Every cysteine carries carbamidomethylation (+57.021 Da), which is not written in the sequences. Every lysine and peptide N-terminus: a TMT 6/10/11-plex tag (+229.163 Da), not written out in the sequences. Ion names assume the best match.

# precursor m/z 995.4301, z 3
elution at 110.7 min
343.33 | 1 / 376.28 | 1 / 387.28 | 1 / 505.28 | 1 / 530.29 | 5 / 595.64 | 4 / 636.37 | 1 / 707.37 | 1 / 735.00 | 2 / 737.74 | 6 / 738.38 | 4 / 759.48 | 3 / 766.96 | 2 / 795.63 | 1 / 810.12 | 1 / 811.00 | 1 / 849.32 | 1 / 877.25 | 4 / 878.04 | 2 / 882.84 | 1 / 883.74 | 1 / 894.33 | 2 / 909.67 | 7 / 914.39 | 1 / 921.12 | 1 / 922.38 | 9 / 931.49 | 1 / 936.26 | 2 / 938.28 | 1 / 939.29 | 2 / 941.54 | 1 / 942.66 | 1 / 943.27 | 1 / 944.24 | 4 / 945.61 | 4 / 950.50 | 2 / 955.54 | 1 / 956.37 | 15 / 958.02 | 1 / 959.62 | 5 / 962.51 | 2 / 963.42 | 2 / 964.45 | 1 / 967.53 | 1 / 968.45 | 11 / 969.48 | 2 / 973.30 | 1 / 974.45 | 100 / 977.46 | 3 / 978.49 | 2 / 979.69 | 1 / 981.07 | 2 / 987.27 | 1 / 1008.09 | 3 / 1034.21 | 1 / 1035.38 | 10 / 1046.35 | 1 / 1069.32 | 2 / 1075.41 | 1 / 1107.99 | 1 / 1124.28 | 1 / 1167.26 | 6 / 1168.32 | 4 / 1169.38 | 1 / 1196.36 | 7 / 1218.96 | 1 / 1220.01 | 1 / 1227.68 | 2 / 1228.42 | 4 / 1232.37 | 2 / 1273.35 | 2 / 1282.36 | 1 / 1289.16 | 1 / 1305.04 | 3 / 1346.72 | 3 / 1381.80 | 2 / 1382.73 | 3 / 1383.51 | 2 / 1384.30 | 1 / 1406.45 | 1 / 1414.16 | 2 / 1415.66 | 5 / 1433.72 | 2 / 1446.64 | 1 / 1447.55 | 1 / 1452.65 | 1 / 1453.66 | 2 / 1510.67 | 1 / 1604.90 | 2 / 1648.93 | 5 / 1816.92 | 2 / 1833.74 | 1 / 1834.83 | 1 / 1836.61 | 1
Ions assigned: {"1228.42": "y19(2+)", "530.29": "b3 +NAD", "877.25": "b6 +MSE", "1305.04": "b21(2+)", "974.45": "b7-H2O"}
Top hit: NADMSEDM[Oxidation]QQDAVDCATQAMEK with a sodium ion in place of a proton (+21.982 Da) (unlocalised) (confidence 20%); or NADM[Oxidation]SEDMQQDAVDCATQAMEK + a sodium ion in place of a proton (+21.982 Da) (site open) (confidence 20%)
Positional isomers that this scan does not fully resolve.
Measured neutral mass: 2983.268 Da

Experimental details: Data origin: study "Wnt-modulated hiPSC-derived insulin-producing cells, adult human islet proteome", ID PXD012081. Species: Homo sapiens. Experimental condition: run type: fraction series; material: hiPSC-derived pancreatic endocrine cells and adult pancreatic islets (mixed in TMT pool); extract: basic pH reversed-phase peptide fraction. Enzyme: trypsin. These are CID spectra acquired on Orbitrap Fusion. MS2 resolution: low (0.5 m/z tolerance).